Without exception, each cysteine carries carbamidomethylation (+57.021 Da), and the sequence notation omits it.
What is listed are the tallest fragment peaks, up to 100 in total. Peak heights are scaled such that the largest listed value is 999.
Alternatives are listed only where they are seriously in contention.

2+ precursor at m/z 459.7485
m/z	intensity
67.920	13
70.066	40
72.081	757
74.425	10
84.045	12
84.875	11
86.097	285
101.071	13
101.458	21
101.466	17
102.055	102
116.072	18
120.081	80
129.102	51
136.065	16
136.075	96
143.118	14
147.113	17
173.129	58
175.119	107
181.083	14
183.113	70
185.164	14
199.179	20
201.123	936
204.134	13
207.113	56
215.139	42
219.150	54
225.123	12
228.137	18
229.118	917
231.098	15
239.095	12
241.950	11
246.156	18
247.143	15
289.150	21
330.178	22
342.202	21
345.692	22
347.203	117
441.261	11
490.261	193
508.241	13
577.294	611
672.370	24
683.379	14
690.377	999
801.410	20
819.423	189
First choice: VELSE(+14.02)TAR
Posterior probability: 90%
Also possible: n/a
Explained intensity: 86%
Observed mass: 917.482 Da
Order taken from the database: none
Identified fragments: 72.081 = immonium V | 84.045 = immonium E-H2O | 86.097 = immonium L/I | 102.055 = immonium E | 175.119 = y1 | 201.123 = a2 | 229.118 = b2 | 231.098 = internal-SE(+14.02) | 246.156 = y2 | 289.150 = y5^2 | 330.178 = y3-NH3 | 342.202 = b3 | 345.692 = y6^2 | 347.203 = y3 | 490.261 = y4 | 577.294 = y5 | 672.370 = y6-H2O | 690.377 = y6 | 801.410 = y7-H2O | 819.423 = y7

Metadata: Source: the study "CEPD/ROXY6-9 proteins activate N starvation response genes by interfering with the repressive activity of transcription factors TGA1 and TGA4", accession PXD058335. Sample: Arabidopsis thaliana. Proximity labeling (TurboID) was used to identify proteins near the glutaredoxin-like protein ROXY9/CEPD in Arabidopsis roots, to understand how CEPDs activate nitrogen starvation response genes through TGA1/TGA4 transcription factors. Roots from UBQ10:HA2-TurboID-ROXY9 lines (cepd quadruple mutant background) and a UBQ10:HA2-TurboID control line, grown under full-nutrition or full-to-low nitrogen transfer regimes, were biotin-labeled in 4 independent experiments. Protease for the digest: trypsin. MS used: Q Exactive HF. Charge deconvolution was applied to those fragments whose charge was readable.